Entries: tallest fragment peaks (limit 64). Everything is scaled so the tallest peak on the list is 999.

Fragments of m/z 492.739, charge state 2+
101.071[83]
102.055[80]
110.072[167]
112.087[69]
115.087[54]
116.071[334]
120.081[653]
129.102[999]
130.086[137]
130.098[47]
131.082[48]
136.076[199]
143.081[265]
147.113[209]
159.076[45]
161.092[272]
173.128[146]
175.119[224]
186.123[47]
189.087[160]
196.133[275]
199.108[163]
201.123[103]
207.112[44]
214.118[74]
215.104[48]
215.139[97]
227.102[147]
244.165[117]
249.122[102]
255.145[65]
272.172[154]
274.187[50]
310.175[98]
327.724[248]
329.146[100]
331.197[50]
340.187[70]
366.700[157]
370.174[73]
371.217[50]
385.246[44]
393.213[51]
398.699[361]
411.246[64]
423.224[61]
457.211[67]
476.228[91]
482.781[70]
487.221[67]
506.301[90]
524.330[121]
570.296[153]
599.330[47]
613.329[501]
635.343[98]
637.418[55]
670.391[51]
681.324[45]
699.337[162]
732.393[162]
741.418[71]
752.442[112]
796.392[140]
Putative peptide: STPELM(ox)YK
Posterior probability: 99%
PTMs: oxidation on M6
Elemental formula: C43H69N9O15S
Monoisotopic mass: 983.4634 Da
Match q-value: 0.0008
Neutral mass: 983.463 Da
Matched peaks:
- 102.055: imm(E)
- 129.102: y1-H2O+
- 130.086: y1-NH3+
- 136.076: imm(Y)
- 147.113: y1+
- 161.092: a2+
- 189.087: b2+
- 310.175: y2+
- 340.187: int(PEL)
- 366.700: y6-CH4SO++
- 393.213: y3-CH4SO+
- 398.699: y6++
- 457.211: y3+
- 487.221: int(PELM(ox))
- 570.296: y4+
- 635.343: y5-CH4SO+
- 681.324: y5-H2O+
- 699.337: y5+
- 732.393: y6-CH4SO+
- 796.392: y6+

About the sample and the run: Origin (species): Drosophila melanogaster. The enzyme used for digestion was trypsin. Setup: Q Exactive, HCD.